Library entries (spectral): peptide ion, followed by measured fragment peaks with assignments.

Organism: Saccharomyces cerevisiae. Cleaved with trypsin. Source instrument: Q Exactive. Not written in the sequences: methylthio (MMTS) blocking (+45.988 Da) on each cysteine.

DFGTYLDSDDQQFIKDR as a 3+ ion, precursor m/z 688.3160
143.117	41	?
147.113	132	?
157.133	57	?
159.077	61	GT internal
159.091	48	?
171.113	58	?
175.087	102	?
175.119	310	y1
185.128	143	?
187.144	292	?
201.123	149	?
212.102	53	?
215.139	123	?
217.098	46	?
233.164	52	?
235.107	999	a2
237.123	135	?
247.145	65	?
249.160	139	YL-CO internal
254.150	53	?
263.102	243	b2
277.155	52	YL internal
290.145	61	y2
299.138	273	?
304.128	196	?
320.125	48	b3
327.133	103	?
375.171	60	?
403.160	141	b4-H2O
418.241	185	y3
492.294	46	?
525.267	61	y8++
531.324	143	y4
607.313	46	?
626.306	188	y10++
634.338	190	?
678.392	132	y5
683.812	185	y11++
729.428	49	?
732.335	48	?
740.357	197	y12++
789.422	38	y6-NH3
806.445	118	y6
821.887	108	y13++
822.379	92	?
831.467	55	?
862.433	44	?
863.430	48	?
892.416	48	y15-NH3++
901.428	57	?
934.503	135	y7
986.466	42	?
996.582	177	?
1009.546	56	?
1011.454	155	?
1042.515	49	?
1049.540	59	y8
1129.560	61	?
1158.529	145	?
1160.529	152	?
1164.563	52	y9
1251.600	109	y10
1366.624	245	y11
1479.719	54	y12
Estimated probability: 0.99